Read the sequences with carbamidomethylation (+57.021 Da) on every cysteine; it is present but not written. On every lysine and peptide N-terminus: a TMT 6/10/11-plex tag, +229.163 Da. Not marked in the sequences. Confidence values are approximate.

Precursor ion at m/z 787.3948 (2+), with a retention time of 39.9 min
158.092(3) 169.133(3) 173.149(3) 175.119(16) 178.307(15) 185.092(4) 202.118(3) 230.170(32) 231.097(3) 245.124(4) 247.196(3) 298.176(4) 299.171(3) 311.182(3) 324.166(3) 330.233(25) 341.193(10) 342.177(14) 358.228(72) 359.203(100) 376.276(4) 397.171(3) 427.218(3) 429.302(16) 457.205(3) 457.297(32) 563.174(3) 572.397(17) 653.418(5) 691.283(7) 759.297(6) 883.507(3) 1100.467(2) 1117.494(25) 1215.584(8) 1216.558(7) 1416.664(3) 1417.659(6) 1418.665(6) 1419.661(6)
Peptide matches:
* QVPVTEGCDPSR (prob. 99%)
Formula: C62[13C]4H109N18[15N]O23S
Calculated monoisotopic mass: 1572.7769 Da
Precursor error: -1.2 ppm
Intensity explained: 82%
Backbone bonds with an ion: 6 of 11
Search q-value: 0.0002
Source protein: Filamin-A (Flna, Q8BTM8)
Taxon: Mus musculus
Cleavage: one end was not made by the enzyme
Residues the ladder does not order: P3-V4, T5-E6, G7-D9, P10-S11
Fragment matches: 359.20 (y(3)) | 358.23 (b(1)) | 230.17 (tag ion) | 457.30 (b(2)) | 1117.49 (y(10)) | 330.23 (a(1)) | 175.12 (y(1)) | 429.30 (a(2)) | 342.18 (y(3)-NH3) | 341.19 (y(3)-H2O) | 1215.58 (b(9)) | 1216.56 (y(11)) | 691.28 (y(6)) | 653.42 (b(4)) | 298.18 (internal-PVT) | 185.09 (internal-PS) | 245.12 (y(2)-NH3) | 231.10 (internal-TE) | 883.51 (b(6)) | 158.09 (y(1)-NH3) | 457.21 (y(4)-NH3) | 427.22 (internal-PVTE) | 1100.47 (y(10)-NH3)

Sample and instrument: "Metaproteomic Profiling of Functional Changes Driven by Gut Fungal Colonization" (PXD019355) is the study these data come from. This one is from Mus musculus. Recorded for this sample: material: jejunal tissue. Digestion was done with trypsin. For these measurements the instrument was Orbitrap Fusion Lumos and fragmentation was done by HCD.